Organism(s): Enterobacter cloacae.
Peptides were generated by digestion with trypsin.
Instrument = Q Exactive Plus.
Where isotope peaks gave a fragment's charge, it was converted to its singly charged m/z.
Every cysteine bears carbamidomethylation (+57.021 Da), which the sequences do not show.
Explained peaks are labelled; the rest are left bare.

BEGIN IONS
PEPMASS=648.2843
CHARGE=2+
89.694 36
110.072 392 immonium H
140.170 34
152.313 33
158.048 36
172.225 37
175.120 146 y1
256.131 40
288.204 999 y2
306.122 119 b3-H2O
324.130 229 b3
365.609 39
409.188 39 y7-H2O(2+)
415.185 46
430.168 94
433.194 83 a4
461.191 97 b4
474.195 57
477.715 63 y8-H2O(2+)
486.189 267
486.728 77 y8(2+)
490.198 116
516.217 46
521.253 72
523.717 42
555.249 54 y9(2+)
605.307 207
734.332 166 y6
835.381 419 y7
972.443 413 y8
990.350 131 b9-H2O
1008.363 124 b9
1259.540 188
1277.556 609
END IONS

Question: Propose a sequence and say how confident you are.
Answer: EGHHTSEDDLR - very high

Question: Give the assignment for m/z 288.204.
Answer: The peak at m/z 288.204 is assigned to y2, which represents the last 2 residues (LR), charge 1+.

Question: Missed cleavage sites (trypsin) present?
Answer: Zero.

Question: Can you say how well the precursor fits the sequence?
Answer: By calculation the m/z is 648.2842, which means an error of +0.2 ppm.